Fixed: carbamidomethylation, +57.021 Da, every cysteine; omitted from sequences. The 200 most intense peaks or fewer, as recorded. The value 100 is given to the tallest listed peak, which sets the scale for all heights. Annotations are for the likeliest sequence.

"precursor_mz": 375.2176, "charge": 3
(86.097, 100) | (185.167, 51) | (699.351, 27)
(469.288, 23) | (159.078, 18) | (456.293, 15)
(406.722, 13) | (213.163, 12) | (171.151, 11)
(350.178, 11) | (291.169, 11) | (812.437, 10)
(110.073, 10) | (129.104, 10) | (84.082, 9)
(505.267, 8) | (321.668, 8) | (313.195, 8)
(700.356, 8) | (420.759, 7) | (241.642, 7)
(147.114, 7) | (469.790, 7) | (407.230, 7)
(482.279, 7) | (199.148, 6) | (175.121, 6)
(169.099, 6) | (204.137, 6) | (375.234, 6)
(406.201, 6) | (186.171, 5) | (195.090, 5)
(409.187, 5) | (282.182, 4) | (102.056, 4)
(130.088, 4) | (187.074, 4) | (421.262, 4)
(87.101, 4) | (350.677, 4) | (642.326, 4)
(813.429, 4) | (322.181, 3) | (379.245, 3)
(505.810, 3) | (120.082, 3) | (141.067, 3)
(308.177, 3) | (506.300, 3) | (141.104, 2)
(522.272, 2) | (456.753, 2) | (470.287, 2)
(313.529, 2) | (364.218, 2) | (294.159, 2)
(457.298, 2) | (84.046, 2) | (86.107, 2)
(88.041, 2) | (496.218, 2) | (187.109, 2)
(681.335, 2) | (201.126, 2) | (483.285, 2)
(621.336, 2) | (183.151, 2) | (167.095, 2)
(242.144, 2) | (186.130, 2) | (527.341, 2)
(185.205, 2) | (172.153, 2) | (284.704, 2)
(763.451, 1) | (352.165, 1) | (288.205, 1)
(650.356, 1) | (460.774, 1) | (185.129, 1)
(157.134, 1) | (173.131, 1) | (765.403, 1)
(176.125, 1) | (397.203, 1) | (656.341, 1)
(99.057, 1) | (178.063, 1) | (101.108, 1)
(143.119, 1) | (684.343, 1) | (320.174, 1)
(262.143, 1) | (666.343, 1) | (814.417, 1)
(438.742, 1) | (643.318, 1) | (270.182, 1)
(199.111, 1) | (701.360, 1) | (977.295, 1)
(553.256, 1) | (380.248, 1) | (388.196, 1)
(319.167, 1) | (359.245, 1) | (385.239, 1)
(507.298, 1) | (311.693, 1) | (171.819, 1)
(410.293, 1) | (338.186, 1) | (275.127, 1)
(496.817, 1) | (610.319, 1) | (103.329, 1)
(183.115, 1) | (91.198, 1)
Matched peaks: y1 +R at 175.121, y2 +L at 288.205, y3 +A at 359.245, y4 +P at 456.293, y6^2 +RD at 364.218, y7^2 +L at 420.759, y8^2 +P at 469.288, y8^3 at 313.195, b2 +DA at 187.074, b7 at 765.403, y8-NH3^2 at 460.774, a1 at 88.041, a2 at 159.078, int APL at 282.182, int PLRD at 482.279, imm. L/I at 86.097, imm. L/I M+1 at 87.101, y1 M+1 at 176.125, y8^3 M+1 at 313.529, y7^2 M+1 at 421.262, y4 M+1 at 457.298, y8^2 M+1 at 469.790, y8^2 M+2 at 470.287, int PLRD M+1 at 483.285
What it could be:
1) DAPLRDPALR - 90%
PTMs: none
Calculated mass: 1122.6146 Da
Precursor mass error: +14.6 ppm
Explained intensity: 37%
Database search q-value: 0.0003
Source protein: Progranulin (GRN, P28799)
Measured neutral mass: 1122.631 Da
Peptide ends: one end was not made by the enzyme
Residues the ladder does not order: D1-A2, R5-D6

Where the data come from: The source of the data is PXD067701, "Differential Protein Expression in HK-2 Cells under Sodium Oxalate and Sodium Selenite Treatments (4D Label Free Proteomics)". Sampled organism(s): Homo sapiens. Experimental condition: strain: HK-2; material: cells; treatment: sodium oxalate. The protease here was trypsin. The peptide ions were fragmented by HCD; the mass spectrometer was Q Exactive.